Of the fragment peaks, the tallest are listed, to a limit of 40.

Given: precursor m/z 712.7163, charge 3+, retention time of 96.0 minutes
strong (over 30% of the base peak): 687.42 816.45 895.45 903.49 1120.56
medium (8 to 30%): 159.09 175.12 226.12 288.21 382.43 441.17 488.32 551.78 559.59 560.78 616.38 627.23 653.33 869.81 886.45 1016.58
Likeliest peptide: LEVLHSTDPQLSEAQSILR, probability 0.99
Modified residues: none | Chemical formula: C92H154N26O32 | Calculated monoisotopic mass: 2135.1222 Da | Precursor mass error: +2.3 ppm | Bonds covered: 9 of 18 | Protein match: Deoxynucleoside triphosphate triphosphohydrolase SAMHD1 (Samhd1, Q60710) | Specificity: one end was not made by the enzyme
What each peak is: 903.49 (y8+); 895.45 (b8+); 687.42 (y6+); 816.45 (y7+); 1120.56 (b10+); 1016.58 (y9+); 616.38 (y5+); 226.12 (internal PQ); 488.32 (y4+); 175.12 (y1+); 560.78 (b10++); 288.21 (y2+); 551.78 (b10-H2O++); 886.45 (y8-NH3+); 441.17 (internal HSTD)

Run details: Species of origin: Mus musculus. The enzyme used for digestion was trypsin. Which instrument and fragmentation? Orbitrap Exploris 480 and HCD.